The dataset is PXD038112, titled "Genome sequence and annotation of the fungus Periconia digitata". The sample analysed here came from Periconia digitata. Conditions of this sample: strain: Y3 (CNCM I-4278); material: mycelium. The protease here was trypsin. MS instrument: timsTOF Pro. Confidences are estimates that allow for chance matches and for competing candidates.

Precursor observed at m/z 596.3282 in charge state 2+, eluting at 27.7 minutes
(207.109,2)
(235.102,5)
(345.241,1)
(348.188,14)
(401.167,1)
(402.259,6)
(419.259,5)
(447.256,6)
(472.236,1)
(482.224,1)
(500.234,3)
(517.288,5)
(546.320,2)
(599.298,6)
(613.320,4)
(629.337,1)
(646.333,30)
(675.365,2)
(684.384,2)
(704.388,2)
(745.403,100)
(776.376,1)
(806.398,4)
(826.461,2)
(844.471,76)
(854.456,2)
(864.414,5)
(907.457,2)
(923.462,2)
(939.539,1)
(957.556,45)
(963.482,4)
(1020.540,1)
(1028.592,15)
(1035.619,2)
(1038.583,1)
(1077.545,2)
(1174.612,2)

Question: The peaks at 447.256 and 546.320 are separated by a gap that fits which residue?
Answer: The match is valine (V): gap 99.064, residue mass 99.068.

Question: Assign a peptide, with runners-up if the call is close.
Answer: YALVVEDGVVK
Chance of being right: 99%

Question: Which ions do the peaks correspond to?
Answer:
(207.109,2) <a(2)>
(235.102,5) <b(2)>
(345.241,1) <y(3)>
(348.188,14) <b(3)>
(401.167,1) <?>
(402.259,6) <?>
(419.259,5) <a(4)>
(447.256,6) <b(4)>
(472.236,1) <?>
(482.224,1) <?>
(500.234,3) <?>
(517.288,5) <y(5)>
(546.320,2) <b(5)>
(599.298,6) <?>
(613.320,4) <?>
(629.337,1) <?>
(646.333,30) <y(6)>
(675.365,2) <b(6)>
(684.384,2) <?>
(704.388,2) <?>
(745.403,100) <y(7)>
(776.376,1) <?>
(806.398,4) <?>
(826.461,2) <y(8)-H2O>
(844.471,76) <y(8)>
(854.456,2) <?>
(864.414,5) <?>
(907.457,2) <?>
(923.462,2) <?>
(939.539,1) <y(9)-H2O>
(957.556,45) <y(9)>
(963.482,4) <?>
(1020.540,1) <?>
(1028.592,15) <y(10)>
(1035.619,2) <?>
(1038.583,1) <?>
(1077.545,2) <?>
(1174.612,2) <?>